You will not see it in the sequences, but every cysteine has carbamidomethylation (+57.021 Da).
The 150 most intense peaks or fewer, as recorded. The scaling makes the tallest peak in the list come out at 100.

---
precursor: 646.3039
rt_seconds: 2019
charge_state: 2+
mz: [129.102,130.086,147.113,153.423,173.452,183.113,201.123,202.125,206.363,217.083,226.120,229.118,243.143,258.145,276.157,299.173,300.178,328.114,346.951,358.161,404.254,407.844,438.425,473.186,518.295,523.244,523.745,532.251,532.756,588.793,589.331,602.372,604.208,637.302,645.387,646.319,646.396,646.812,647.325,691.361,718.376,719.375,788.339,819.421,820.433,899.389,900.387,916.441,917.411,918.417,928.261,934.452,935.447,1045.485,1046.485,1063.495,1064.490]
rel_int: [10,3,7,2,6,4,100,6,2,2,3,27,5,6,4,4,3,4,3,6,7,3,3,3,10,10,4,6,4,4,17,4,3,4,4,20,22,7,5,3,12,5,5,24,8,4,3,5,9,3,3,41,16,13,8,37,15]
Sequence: DLEDTEANKEK
P(correct): 99%
Other candidates: none
PTMs: none
Chemical formula: C52H86N14O24
Monoisotopic mass: 1290.5939 Da
Precursor error: -0.5 ppm
Bond coverage: 10 of 10
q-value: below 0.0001
From protein: Structural maintenance of chromosomes protein 3 (SMC3, Q9UQE7)
Location: 419-429
Neutral mass: 1290.593 Da
Order taken from the database: none
Fragment matches:
* 147.113 = y1
* 276.157 = y2
* 404.254 = y3
* 518.295 = y4
* 589.331 = y5
* 718.376 = y6
* 819.421 = y7
* 934.452 = y8
* 1063.495 = y9
* 532.251 = y9++
* 588.793 = y10++
* 229.118 = b2
* 358.161 = b3
* 473.186 = b4
* 129.102 = y1-H2O
* 130.086 = y1-NH3
* 258.145 = y2-H2O
* 916.441 = y8-H2O
* 917.411 = y8-NH3
* 1045.485 = y9-H2O
* 523.244 = y9-H2O++
* 201.123 = a2
* 637.302 = parent-H2O++
* 217.083 = int(DT)
* 202.125 = a2 isotope
* 523.745 = y9-H2O++ isotope
* 532.756 = y9++ isotope
* 719.375 = y6 isotope
* 918.417 = y8-NH3 isotope
* 935.447 = y8 isotope
* 1046.485 = y9-H2O isotope
* 1064.490 = y9 isotope

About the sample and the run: The sample under study is from Homo sapiens. Conditions of this sample: strain: HEK293T; material: cells; genotype: 3x-FLAG-viperin overexpression; treatment: anti-FLAG pull-down; extract: anti-FLAG immunoprecipitation. For digestion, trypsin was used. Which instrument and fragmentation? Orbitrap Fusion and HCD.